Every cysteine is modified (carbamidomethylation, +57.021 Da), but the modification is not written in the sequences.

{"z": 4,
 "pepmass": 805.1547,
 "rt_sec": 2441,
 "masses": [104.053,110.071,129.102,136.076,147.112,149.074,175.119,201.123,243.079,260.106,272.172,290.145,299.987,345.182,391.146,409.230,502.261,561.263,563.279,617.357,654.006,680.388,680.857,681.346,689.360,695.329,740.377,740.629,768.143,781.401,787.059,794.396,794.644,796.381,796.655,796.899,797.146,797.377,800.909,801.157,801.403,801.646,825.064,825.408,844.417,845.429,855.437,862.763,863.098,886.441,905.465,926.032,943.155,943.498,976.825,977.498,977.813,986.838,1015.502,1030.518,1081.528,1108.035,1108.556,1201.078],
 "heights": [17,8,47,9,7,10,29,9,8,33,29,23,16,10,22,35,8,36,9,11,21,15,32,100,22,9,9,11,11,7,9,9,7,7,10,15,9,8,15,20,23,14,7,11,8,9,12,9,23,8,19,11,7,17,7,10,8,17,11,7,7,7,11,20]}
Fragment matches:
y1 +R 175.119
y2 +D 290.145
y5 +AAE 561.263
y6 +K 689.360
y6 2+ 345.182
y7 2+ +K 409.230
y9 2+ +AD 502.261
y15 2+ 844.417
y15 3+ 563.279
y22 3+ 825.064
y23 3+ +L 862.763
y24 3+ +K 905.465
y25 3+ +L 943.155
y26 3+ +M 986.838
y26 4+ 740.377
b2 +MQ 260.106
b3 +M 391.146
b19 2+ 1108.035
b21 2+ +AD 1201.078
b23 3+ +KK 886.441
b26 3+ +AAE 976.825
b2-NH3 243.079
Imm-M 104.053
y26 4+ isotope 740.629
y23 3+ isotope 863.098
Rank 1: MQMLKLDKENALDRAEQAEADKKAAEDR
Certainty: 0.90
Measured neutral mass: 3216.590 Da | Residues the ladder does not order: M1-Q2, D7-D13, R14-E19, A20-D21, A24-E26

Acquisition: The sample analysed here came from Homo sapiens. The protein sample was treated with trypsin for digestion. Acquired with HCD fragmentation.